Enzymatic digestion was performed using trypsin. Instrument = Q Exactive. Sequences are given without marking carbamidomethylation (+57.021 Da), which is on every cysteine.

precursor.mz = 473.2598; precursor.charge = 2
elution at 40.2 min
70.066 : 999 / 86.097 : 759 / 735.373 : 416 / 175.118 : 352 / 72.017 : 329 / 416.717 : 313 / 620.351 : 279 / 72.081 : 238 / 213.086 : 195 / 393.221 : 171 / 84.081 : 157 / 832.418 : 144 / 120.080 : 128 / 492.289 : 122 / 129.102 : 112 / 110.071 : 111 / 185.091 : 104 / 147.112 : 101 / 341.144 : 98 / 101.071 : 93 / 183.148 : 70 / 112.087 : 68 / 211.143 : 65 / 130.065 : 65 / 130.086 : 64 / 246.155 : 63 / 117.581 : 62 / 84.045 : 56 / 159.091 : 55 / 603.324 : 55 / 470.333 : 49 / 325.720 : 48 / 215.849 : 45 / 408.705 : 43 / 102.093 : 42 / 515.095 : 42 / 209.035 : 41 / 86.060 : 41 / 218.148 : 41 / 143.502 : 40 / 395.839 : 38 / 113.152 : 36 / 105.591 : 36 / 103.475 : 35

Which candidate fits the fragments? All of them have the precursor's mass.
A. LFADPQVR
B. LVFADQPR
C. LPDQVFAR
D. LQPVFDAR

C fits best. The counts of b and y ions that match are 3 for A, 3 for B, 9 for C and 4 for D.

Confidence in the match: very high
Fragment matches: y1 = 175.118, y2 = 246.155, y3 = 393.221, y4 = 492.289, y5 = 620.351, y6 = 735.373, y7 = 832.418, y7^2+ = 416.717, b2 = 211.143, y5-17 = 603.324, a2 = 183.148, internal PD-28 = 185.091, internal PD = 213.086, internal PDQ = 341.144, immonium P = 70.066, immonium V = 72.081, immonium Q-17 = 84.045, immonium L/I = 86.097, immonium Q = 101.071, immonium R-17 = 112.087, immonium F = 120.080